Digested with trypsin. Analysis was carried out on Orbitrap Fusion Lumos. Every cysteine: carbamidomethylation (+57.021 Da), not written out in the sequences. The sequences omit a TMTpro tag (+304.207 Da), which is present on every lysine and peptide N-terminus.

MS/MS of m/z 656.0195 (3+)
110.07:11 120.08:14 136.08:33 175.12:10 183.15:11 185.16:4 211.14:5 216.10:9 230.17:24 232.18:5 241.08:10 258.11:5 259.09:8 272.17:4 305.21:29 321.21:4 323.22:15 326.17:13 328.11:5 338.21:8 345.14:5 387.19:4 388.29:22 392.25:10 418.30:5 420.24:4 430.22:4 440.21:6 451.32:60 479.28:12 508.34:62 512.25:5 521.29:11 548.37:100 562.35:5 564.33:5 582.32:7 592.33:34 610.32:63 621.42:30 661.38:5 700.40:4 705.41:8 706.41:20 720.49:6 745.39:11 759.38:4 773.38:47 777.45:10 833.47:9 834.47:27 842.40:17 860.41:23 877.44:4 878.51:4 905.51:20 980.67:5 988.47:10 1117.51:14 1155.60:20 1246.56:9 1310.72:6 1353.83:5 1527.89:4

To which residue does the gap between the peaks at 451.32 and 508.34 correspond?
Subtraction gives 57.02, which matches the residue mass of glycine (G) (57.02).

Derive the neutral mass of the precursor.
Multiplying (m/z − 1.00728) by 3 gives a neutral mass of 1965.037 Da.

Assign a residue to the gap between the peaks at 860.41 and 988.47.
The two peaks differ by 128.06; this matches glutamine (Q), residue mass 128.06.

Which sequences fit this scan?
SSMYSQEEVLGK (confidence 0.99)

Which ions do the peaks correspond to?
451.32: y1 | 508.34: y2 | 621.42: y3 | 720.49: y4 | 392.25: b1 | 479.28: b2 | 610.32: b3 | 773.38: b4 | 860.41: b5 | 988.47: b6 | 1117.51: b7 | 1246.56: b8 | 842.40: b5-H2O | 582.32: a3 | 745.39: a4 | 216.10: internal SQ | 241.08: internal EE-H2O | 258.11: internal QE | 259.09: internal EE | 345.14: internal SQE | 136.08: imm(Y) | 305.21: cleaved tag

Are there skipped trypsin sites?
None.

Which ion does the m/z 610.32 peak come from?
It is b3 at m/z 610.32: the first 3 residues (SSM), charge 1+.

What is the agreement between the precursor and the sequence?
The computed m/z is 656.0198; the error is therefore -0.4 ppm.

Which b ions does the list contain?
b1, b2, b3, b4, b5, b6, b7 and b8.